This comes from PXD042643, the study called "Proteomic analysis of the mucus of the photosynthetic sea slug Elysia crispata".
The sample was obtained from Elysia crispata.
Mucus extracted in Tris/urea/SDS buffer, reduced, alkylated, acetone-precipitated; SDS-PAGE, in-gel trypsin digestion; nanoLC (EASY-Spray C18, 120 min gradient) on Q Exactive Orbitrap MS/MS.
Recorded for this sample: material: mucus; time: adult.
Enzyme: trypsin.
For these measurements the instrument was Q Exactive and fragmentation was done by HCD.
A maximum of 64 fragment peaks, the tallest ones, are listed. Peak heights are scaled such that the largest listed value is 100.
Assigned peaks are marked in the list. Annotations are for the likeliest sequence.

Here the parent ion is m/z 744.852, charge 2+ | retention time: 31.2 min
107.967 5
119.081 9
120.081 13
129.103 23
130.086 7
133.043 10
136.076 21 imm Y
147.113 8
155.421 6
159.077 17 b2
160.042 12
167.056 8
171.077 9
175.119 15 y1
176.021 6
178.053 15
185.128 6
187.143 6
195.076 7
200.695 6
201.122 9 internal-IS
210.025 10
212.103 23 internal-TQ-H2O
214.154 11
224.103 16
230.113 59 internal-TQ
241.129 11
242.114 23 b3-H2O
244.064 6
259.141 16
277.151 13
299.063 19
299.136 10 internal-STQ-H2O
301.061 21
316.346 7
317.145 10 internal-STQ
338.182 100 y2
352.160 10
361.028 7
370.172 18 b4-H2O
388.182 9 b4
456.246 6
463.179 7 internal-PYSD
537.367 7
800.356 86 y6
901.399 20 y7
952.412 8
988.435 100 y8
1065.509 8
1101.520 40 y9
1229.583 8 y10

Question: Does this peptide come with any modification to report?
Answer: No reportable modification.

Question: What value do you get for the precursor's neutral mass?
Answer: The neutral mass is 1487.689 Da, from (m/z − 1.00728) × 2.

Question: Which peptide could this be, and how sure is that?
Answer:
  ASTQISTPYSDYR, 99%

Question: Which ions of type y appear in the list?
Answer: y1, y2, y6, y7, y8, y9 and y10.